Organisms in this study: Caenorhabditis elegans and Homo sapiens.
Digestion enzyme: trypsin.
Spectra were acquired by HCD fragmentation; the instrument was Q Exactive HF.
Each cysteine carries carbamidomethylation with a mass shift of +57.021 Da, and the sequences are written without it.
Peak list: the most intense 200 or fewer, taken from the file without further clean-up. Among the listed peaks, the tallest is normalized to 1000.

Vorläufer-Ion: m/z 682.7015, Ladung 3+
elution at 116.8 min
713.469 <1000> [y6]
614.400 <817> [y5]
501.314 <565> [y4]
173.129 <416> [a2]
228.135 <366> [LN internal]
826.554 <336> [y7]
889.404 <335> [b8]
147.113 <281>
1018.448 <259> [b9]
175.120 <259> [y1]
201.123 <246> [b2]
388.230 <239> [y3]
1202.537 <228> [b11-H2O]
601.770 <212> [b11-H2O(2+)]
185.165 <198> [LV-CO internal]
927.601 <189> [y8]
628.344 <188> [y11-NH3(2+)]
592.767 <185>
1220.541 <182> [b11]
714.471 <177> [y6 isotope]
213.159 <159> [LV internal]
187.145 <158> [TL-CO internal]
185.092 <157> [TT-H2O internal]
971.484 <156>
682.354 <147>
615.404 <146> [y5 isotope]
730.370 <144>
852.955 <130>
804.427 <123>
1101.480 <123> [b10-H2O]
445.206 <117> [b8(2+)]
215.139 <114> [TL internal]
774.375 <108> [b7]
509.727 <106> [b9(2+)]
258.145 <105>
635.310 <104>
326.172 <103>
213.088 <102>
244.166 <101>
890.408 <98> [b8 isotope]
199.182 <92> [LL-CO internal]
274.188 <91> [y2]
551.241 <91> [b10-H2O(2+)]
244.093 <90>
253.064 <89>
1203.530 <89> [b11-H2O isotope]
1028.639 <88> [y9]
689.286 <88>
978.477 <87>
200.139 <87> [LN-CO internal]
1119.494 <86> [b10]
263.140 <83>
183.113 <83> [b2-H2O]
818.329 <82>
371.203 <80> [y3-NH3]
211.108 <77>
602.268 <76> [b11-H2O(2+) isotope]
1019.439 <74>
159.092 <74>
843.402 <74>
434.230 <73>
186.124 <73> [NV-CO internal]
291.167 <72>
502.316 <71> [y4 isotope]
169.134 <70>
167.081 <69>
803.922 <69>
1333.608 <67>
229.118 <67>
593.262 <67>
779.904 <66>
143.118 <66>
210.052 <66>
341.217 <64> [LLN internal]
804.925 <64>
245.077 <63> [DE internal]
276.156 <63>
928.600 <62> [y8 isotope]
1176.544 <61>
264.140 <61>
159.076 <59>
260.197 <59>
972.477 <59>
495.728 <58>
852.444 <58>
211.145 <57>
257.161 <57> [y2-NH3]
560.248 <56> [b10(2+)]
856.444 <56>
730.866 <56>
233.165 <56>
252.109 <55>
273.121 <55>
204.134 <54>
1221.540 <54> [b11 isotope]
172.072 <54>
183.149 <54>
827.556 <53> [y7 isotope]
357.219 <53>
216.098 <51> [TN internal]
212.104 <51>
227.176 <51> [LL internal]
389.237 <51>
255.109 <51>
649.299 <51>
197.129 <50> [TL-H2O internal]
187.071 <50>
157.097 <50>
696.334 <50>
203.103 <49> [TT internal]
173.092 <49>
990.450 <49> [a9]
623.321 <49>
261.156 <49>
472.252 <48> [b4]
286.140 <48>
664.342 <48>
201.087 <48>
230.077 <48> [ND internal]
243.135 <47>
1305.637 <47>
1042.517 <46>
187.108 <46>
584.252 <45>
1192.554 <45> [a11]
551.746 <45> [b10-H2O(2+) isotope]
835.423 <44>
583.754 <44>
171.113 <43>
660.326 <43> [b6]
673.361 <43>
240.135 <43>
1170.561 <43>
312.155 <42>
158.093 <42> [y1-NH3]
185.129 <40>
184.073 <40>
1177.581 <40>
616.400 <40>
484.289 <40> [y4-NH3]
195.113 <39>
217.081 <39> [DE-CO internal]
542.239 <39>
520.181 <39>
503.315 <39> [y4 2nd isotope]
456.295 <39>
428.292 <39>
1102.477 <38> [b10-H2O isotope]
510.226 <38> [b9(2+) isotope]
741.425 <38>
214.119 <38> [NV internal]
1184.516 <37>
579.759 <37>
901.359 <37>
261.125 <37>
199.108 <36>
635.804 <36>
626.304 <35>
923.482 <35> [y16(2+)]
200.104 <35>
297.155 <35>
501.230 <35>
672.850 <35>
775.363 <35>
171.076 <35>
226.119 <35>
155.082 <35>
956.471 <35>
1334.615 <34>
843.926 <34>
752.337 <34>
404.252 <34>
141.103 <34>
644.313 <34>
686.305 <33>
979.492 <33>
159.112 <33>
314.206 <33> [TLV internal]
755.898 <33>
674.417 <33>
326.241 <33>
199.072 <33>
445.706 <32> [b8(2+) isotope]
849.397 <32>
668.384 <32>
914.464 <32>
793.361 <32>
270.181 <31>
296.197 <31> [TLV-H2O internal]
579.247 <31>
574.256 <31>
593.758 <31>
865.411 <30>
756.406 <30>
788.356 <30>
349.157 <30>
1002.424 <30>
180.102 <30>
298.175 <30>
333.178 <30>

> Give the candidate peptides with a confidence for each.
TVDRSTNDETTLVLLNVR
ID confidence: secure, 99%